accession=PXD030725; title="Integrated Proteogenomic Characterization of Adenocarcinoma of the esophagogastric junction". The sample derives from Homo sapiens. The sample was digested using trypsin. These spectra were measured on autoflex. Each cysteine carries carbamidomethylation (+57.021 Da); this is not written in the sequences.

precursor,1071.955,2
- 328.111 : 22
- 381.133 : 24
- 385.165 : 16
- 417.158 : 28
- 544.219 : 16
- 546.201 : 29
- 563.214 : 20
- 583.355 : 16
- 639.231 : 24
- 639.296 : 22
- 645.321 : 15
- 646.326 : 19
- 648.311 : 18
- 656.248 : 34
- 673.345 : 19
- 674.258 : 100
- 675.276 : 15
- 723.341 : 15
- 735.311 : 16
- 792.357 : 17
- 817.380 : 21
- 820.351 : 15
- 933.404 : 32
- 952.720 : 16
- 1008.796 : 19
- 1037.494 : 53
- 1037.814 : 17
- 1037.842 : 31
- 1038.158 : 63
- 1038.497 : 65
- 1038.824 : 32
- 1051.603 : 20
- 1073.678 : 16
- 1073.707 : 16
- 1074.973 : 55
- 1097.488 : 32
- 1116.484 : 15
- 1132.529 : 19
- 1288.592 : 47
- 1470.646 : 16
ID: EESAEQPEFYYDEFGFR, highly likely
Monoisotopic mass: 2141.8854 Da | Intensity explained: 24% | Cleavages seen: 4 of 16 | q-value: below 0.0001 | Source protein: Small G protein signaling modulator 3 (SGSM3, Q96HU1) | Residues: 32-48 | Taxon: Homo sapiens | Order not shown by the fragments: E1-A4, P7-Y10, Y11-R17
Peak assignments:
ion	m/z
b(6)	674.258
b(6)-H2O	656.248
y(7)	933.404
b(5)	546.201
b(4)	417.158
b(3)-H2O	328.111
y(11) 2+	735.311